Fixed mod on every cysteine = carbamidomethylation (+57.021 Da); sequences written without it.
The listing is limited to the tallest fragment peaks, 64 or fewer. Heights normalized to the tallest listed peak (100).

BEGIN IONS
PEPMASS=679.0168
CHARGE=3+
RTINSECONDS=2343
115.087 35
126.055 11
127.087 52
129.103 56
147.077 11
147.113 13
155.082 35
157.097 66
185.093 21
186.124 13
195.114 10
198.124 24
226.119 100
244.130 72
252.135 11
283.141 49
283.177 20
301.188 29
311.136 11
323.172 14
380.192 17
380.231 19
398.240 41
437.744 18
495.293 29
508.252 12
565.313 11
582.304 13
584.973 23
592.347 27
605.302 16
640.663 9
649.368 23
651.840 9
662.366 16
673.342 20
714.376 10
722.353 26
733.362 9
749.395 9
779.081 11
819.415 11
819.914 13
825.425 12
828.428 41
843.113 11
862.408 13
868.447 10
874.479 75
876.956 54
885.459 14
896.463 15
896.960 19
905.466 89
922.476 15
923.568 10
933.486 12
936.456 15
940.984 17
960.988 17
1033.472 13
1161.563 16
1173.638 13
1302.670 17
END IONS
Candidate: PQGPPQQEGNKPQGPPPPGK [very high]
Modified residues: none; Chemical formula: C89H139N27O28; Calculated monoisotopic mass: 2034.0283 Da; Explained intensity: 73%; Cleavages seen: 14 of 19; Source protein: Basic salivary proline-rich protein 4 (PRB4, P10163); Position in protein: 246-265; Order not fixed by the main ion series: P1-Q2, P5-Q6, G9-N10, P12-Q13, P18-G19
Ions assigned: {"y1": 147.113, "y3": 301.188, "y4": 398.240, "y5": 495.293, "y6": 592.347, "y7": 649.368, "y9": 874.479, "y9(2+)": 437.744, "y12": 1173.638, "y13": 1302.670, "y13(2+)": 651.840, "y16(2+)": 828.428, "y17(2+)": 876.956, "y17(3+)": 584.973, "y18(2+)": 905.466, "b2": 226.119, "b3": 283.141, "b4": 380.192, "b6": 605.302, "b7": 733.362, "b8": 862.408, "b10": 1033.472, "b11": 1161.563, "b14(2+)": 722.353, "y1-H2O": 129.103, "y2-H2O": 186.124, "y3-H2O": 283.177, "y4-H2O": 380.231, "y16-NH3(2+)": 819.914, "y17-NH3(2+)": 868.447, "y18-H2O(2+)": 896.463, "y18-NH3(2+)": 896.960, "y19-NH3(2+)": 960.988, "b19-NH3(2+)": 936.456, "a2": 198.124, "prec-NH3(3+)": 673.342, "int. GP-CO": 127.087, "int. GP": 155.082, "int. PP": 195.114, "int. GPP": 252.135, "int. PPQ": 323.172}

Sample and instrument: Origin (species): Homo sapiens. Sample details: material: stimulated saliva; extract: LysC and trypsin digest; method: nano-LC C18 reversed phase, Q Exactive HF, top12 DDA HCD. The digest was prepared with trypsin. Fragmented by HCD.